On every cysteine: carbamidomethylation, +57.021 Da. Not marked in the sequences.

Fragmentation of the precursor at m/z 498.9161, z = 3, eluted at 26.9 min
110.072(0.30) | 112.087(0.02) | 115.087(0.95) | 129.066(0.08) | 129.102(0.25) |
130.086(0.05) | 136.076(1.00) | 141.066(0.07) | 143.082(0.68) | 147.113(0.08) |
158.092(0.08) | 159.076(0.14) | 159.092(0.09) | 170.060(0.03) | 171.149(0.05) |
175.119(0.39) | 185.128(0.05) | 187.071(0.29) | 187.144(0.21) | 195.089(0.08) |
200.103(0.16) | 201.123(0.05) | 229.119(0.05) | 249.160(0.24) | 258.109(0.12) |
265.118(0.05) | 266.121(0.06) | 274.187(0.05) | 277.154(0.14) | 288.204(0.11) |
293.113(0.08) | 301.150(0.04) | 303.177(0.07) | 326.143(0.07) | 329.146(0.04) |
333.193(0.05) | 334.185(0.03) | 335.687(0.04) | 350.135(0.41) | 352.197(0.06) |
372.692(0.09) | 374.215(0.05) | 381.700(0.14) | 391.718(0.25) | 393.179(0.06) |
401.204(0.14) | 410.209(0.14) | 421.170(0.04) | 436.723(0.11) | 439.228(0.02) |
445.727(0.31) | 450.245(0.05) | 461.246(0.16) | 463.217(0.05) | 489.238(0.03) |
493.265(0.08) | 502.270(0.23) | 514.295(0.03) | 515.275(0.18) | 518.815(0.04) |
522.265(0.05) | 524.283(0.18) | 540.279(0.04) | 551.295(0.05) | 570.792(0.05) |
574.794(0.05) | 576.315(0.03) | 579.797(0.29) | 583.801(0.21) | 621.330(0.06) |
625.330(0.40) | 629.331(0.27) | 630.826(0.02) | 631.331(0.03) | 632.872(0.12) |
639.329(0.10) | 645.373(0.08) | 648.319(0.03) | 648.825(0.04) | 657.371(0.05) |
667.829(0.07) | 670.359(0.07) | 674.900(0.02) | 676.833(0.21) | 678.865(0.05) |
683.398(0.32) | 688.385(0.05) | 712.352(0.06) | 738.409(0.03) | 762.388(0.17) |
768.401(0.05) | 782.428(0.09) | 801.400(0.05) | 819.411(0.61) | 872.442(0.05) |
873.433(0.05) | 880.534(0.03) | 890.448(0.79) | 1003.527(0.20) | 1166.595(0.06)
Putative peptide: AAGEYLAGHTSYVR, high
Elemental formula: C66H99N19O21; Calculated monoisotopic mass: 1493.7263 Da; Bond coverage: 12 of 13; Protein: Aldehyde dehydrogenase (FRAAL6022, Q0RD28); Location: 125-138; Order not shown by the fragments: S11-Y12
Fragment ions:
- imm(H), 110.072
- imm(R-17), 112.087
- a2, 115.087
- int(AG), 129.066
- imm(Y), 136.076
- b2, 143.082
- y1-17, 158.092
- int(GE-28), 159.076
- y1, 175.119
- int(LA), 185.128
- int(GE), 187.071
- int(GH), 195.089
- b3, 200.103
- int(YL-28), 249.160
- int(AGE), 258.109
- int(EY-28), 265.118
- y2, 274.187
- int(YL), 277.154
- int(EY), 293.113
- a4, 301.150
- int(HTS), 326.143
- b4, 329.146
- int(GEY), 350.135
- y6-18(2+), 372.692
- y6(2+), 381.700
- y7-18(2+), 401.204
- y7(2+), 410.209
- int(AGEY), 421.170
- y8-18(2+), 436.723
- y8(2+), 445.727
- int(GEYL), 463.217
- y9-18(2+), 493.265
- y9(2+), 502.270
- y4, 524.283
- y10-18(2+), 574.794
- y10(2+), 583.801
- y5, 625.330
- y11(2+), 648.319
- y12-18(2+), 667.829
- y12(2+), 676.833
- y13(2+), 712.352
- y6, 762.388
- y7-18, 801.400
- y7, 819.411
- y8-18, 872.442
- y8, 890.448
- y9, 1003.527
- y10, 1166.595

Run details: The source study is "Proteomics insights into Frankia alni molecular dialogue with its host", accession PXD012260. The sample is from Frankia alni ACN14a. The sample: strain: ACN14a. Protein cleavage by trypsin. Instrument | Q Exactive.